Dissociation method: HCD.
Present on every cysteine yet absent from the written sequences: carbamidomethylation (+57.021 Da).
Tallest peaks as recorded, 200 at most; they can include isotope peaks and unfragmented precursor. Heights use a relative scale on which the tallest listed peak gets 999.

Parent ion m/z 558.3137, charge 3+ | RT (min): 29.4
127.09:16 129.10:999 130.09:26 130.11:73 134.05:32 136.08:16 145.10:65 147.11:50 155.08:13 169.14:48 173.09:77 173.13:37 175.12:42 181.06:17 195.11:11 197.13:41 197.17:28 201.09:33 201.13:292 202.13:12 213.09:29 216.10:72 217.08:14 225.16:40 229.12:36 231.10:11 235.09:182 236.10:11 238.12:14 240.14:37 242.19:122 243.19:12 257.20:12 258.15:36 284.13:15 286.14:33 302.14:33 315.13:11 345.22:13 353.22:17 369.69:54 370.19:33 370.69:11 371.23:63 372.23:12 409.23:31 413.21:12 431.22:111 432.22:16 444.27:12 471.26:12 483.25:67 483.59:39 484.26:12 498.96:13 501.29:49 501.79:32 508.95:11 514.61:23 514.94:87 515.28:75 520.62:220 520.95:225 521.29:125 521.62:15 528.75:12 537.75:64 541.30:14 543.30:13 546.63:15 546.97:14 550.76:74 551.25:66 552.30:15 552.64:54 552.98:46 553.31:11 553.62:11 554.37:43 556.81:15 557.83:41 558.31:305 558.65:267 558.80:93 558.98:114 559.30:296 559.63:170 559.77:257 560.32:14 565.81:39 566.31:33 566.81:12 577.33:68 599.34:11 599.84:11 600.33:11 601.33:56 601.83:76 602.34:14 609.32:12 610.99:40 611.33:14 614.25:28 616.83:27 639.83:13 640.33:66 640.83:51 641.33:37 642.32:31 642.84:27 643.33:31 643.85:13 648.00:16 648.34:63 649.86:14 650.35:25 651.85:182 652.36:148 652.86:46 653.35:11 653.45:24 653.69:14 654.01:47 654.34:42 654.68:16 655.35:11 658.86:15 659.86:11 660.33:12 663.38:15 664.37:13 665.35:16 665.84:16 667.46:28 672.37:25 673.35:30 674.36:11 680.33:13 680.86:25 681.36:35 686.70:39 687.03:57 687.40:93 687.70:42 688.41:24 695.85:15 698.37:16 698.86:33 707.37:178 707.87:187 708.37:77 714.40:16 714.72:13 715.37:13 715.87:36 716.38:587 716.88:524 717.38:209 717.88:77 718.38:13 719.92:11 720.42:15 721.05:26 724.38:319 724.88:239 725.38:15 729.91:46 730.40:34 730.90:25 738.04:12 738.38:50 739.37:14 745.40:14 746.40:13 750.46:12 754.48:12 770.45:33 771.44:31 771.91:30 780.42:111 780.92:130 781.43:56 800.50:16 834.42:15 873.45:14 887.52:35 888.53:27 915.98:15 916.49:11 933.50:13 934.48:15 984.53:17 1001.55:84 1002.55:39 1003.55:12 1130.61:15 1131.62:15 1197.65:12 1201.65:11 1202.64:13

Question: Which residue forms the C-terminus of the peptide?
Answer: Aspartate [D].

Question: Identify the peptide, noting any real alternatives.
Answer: LKETAENSLKKPVTD (99%)

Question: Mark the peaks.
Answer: 716.38 y(13)++, 716.88 y(13)++ isotope, 558.31 precursor+++, 558.65 precursor+++ isotope, 520.95 y(14)+++ isotope, 520.62 y(14)+++, 717.38 y(13)++ 2nd isotope, 707.87 y(13)-NH3++, 651.85 y(12)++, 235.09 y(2), 707.37 y(13)-H2O++, 652.36 y(12)++ isotope, 780.92 y(14)++ isotope, 521.29 y(14)+++ 2nd isotope, 242.19 b(2), 558.98 precursor+++ 2nd isotope, 431.22 y(4), 780.42 y(14)++, 687.40 y(6), 708.37 y(13)-NH3++ isotope, 717.88 y(13)++ 3rd isotope, 601.83 y(11)++ isotope, 371.23 b(3), 781.43 y(14)++ 2nd isotope, 601.33 y(11)++, 552.64 precursor-NH3+++, 501.29 y(9)++, 652.86 y(12)++ 2nd isotope, 552.98 precursor-NH3+++ isotope, 225.16 b(2)-NH3, 565.81 y(10)++, 887.52 y(8), 770.45 b(14)++, 302.14 int ETA, 566.31 y(10)++ isotope, 501.79 y(9)++ isotope, 134.05 y(1), 771.91 y(14)-NH3++, 642.84 y(12)-H2O++, 672.37 b(6), 353.22 b(3)-H2O, 800.50 y(7), 432.22 y(4) isotope, 284.13 int ETA-H2O, 1131.62 y(10) isotope, 552.30 precursor-H2O+++, 720.42 b(13)++ isotope, 1130.61 y(10), 521.62 y(14)+++ 3rd isotope, 541.30 y(5)-H2O, 873.45 b(8), 217.08 y(2)-H2O, 243.19 b(2) isotope, 566.81 y(10)++ 2nd isotope, 444.27 y(8)++, 413.21 y(4)-H2O, 372.23 b(3) isotope, 1201.65 y(11), 315.13 int AEN, 553.31 precursor-NH3+++ 2nd isotope, 719.92 b(13)++, 236.10 y(2) isotope